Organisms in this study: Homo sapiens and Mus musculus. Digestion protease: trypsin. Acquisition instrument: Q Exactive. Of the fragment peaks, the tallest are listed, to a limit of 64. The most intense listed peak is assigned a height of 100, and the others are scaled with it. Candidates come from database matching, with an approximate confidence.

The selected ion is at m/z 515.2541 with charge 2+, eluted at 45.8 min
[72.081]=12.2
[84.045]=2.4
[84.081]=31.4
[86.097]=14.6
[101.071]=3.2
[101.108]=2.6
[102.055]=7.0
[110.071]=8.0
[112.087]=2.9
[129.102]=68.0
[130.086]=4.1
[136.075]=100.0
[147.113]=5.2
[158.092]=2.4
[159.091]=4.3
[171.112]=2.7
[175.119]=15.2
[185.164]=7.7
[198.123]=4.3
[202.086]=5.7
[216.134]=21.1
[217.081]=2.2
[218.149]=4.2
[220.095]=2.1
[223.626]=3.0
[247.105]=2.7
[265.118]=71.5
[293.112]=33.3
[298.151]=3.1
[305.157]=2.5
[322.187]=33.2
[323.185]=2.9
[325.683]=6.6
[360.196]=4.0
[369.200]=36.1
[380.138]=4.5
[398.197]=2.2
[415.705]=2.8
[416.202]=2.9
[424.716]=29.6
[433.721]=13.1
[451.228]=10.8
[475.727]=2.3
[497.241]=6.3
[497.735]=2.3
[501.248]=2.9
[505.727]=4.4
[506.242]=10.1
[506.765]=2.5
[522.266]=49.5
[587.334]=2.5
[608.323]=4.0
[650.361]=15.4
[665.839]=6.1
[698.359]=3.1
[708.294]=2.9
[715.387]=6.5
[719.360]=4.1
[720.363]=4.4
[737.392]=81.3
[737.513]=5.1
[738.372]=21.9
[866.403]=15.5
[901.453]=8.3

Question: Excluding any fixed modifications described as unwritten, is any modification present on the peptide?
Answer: No, none.

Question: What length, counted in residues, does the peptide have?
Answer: It has 8 residues.

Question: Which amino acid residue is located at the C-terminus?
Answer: Residue: arginine (R).

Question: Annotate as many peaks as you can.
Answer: 175.119 is y1 +R | 322.187 is y2 +F | 451.228 is y3 +E | 522.266 is y4 +A | 650.361 is y5 +K | 325.683 is y5²⁺ | 737.392 is y6 +S | 369.200 is y6²⁺ | 433.721 is y7²⁺ +E | 293.112 is b2 +YE | 158.092 is y1-NH3 | 305.157 is y2-NH3 | 720.363 is y6-NH3 | 360.196 is y6-H2O²⁺ | 424.716 is y7-H2O²⁺ | 265.118 is a2 | 506.242 is precursor-H2O²⁺ | 198.123 is int SK-H2O | 216.134 is int SK | 217.081 is int ES | 84.045 is E-H2O immonium | 84.081 is K-NH3 immonium | 101.108 is K immonium | 102.055 is E immonium | 112.087 is R-NH3 immonium | 136.075 is Y immonium

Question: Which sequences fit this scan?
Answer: YESKAEFR
Chance of being right: 0.99

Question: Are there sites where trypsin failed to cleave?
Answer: The number of missed sites is 1: after K4.

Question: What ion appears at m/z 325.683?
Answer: The peak at m/z 325.683 is assigned to y5²⁺, which represents the last 5 residues (KAEFR), charge 2+.

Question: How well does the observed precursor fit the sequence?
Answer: Theory gives m/z 515.2536; the error is then +0.9 ppm.

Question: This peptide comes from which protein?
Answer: Clustered mitochondria protein homolog (CLUH, O75153, Homo sapiens), residues 1156 to 1163; the same sequence is also encoded elsewhere (other genes: 1).